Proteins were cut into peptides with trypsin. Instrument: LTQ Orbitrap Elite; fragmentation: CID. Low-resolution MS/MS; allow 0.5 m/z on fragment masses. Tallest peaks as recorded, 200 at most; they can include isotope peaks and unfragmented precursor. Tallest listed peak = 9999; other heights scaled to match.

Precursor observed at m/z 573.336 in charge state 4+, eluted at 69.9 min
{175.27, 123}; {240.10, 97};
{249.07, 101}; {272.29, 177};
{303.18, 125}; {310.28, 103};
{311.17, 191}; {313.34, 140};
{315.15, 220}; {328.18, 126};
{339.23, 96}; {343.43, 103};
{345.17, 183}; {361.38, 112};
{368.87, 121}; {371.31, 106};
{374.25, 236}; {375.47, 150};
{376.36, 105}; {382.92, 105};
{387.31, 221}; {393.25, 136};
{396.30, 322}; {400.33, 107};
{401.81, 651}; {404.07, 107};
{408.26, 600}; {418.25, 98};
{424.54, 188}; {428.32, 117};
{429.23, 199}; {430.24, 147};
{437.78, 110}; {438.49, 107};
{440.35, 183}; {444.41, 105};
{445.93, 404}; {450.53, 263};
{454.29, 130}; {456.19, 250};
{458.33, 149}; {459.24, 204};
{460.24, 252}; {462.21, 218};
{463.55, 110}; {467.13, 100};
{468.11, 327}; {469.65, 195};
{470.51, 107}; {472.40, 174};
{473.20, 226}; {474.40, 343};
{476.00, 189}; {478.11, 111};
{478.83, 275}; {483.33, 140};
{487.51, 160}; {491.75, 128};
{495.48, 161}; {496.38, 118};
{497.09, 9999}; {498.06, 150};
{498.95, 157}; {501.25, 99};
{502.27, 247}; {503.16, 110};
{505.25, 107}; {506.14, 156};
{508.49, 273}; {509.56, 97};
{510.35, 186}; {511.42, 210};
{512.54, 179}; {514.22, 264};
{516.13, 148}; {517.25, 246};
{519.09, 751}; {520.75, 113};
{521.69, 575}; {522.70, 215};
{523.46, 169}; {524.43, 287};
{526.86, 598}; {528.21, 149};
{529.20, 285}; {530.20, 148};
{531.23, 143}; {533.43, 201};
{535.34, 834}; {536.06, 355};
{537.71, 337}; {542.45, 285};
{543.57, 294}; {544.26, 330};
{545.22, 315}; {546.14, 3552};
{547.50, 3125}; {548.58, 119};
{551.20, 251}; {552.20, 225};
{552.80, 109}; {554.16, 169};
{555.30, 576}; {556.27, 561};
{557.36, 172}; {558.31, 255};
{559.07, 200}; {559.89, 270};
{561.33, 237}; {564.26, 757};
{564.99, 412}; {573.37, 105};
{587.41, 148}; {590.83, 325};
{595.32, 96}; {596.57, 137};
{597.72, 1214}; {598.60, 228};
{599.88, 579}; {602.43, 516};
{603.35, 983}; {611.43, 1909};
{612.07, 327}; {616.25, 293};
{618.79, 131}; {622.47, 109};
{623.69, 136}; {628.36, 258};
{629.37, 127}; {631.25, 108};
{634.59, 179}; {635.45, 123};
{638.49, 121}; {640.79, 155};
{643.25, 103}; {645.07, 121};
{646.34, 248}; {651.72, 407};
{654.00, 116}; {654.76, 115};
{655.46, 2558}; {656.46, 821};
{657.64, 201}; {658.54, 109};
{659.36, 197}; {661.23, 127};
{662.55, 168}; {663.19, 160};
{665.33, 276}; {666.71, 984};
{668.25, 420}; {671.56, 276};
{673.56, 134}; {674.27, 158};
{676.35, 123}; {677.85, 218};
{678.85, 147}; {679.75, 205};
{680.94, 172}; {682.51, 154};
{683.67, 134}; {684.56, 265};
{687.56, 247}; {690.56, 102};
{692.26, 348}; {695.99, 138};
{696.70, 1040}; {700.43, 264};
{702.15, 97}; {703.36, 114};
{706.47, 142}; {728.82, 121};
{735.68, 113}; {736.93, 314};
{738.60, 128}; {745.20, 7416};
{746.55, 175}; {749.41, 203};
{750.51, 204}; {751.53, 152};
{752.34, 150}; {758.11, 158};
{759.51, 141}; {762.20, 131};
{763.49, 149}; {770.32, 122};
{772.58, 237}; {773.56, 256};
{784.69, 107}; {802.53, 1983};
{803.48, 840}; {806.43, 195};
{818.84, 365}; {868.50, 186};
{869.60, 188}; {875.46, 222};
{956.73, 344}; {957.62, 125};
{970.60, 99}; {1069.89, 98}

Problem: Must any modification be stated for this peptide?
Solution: No.

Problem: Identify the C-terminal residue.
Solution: The residue is lysine (K).

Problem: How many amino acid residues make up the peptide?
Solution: Residue count: 22.

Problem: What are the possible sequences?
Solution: KVNSLIFPGIQGGPLMHVIAAK, high, 99%

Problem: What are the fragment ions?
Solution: 497.09 y15 3+; 535.34 b10 2+; 542.45 b5; 546.14 y16 3+; 547.50 y11 2+; 597.72 b17 3+; 611.43 y12 2+; 655.46 b6; 696.70 y14 2+; 745.20 y15 2+; 802.53 b7; 803.48 b7 M+1; 956.73 b9; 957.62 b9 M+1

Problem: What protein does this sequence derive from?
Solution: Serine hydroxymethyltransferase (glyA, A0A1E7YLE4), residues 249 to 270.